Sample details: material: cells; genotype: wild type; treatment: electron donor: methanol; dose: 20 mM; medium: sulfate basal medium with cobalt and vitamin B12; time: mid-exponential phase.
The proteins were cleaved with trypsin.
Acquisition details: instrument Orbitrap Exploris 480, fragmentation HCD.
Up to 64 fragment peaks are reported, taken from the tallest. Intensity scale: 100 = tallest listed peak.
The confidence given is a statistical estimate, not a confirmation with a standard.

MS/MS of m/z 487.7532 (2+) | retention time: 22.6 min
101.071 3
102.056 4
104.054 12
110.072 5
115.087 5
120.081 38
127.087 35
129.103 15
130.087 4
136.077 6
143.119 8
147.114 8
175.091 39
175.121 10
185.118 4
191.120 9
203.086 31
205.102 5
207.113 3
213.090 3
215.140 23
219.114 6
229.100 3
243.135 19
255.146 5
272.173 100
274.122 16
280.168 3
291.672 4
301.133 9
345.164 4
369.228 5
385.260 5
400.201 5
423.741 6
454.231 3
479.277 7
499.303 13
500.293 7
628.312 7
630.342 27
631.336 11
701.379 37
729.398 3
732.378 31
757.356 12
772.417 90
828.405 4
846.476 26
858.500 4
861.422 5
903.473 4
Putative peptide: AMAAMNLPR (secure, 99%)
Bond coverage: 8 of 8; Protein match: Uncharacterized protein (C3Y92_18295, A0A4P6HP82); Residues: 2-10; Neutral mass: 973.492 Da
Peaks accounted for: 175.12 [y1]; 272.17 [y2]; 385.26 [y3]; 499.30 [y4]; 630.34 [y5]; 701.38 [y6]; 772.42 [y7]; 903.47 [y8]; 203.09 [b2]; 274.12 [b3]; 345.16 [b4]; 255.15 [y2-NH3]; 175.09 [a2]; 104.05 [imm(M)]